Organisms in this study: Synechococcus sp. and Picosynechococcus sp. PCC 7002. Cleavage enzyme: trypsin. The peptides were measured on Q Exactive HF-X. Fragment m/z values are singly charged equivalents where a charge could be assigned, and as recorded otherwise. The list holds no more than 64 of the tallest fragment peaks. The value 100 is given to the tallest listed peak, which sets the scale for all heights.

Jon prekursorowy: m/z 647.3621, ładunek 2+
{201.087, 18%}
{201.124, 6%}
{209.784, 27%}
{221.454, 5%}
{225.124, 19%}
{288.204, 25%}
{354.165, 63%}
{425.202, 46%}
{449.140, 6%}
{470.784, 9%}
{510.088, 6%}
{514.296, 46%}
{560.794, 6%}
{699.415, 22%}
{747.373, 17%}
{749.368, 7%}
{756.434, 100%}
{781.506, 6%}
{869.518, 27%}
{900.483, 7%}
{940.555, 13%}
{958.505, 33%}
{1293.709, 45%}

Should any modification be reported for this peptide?
Yes, the peptide has cyclisation to pyroglutamate on the N-terminus.

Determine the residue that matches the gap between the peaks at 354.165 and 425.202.
A residue mass of 71.037, that of alanine (A), matches the observed gap of 71.037.

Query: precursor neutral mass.
Mass (neutral) 1292.710 Da, computed as (m/z − 1.00728) × 2.

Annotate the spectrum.
201.087 internal-EA
225.124 b(2)
288.204 y(2)
354.165 b(3)
425.202 b(4)
470.784 y(9)^2
514.296 y(4)
699.415 y(6)
756.434 y(7)
869.518 y(8)
940.555 y(9)
1293.709 p

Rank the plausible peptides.
[Gln->pyro-Glu]-QLEALGGKPELR
Posterior probability: 0.99
Other candidates: none

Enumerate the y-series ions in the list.
y2, y4, y6, y7, y8 and y9.

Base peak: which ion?
That's y(7) at m/z 756.434, in other words the last 7 residues (GGKPELR), charge 1+.

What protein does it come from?
Ribose-5-phosphate isomerase A (rpiA, B1XL11, Picosynechococcus sp.), residues 152 to 163.

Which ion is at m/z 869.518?
The ion y(8) accounts for m/z 869.518: the last 8 residues (LGGKPELR), charge 1+.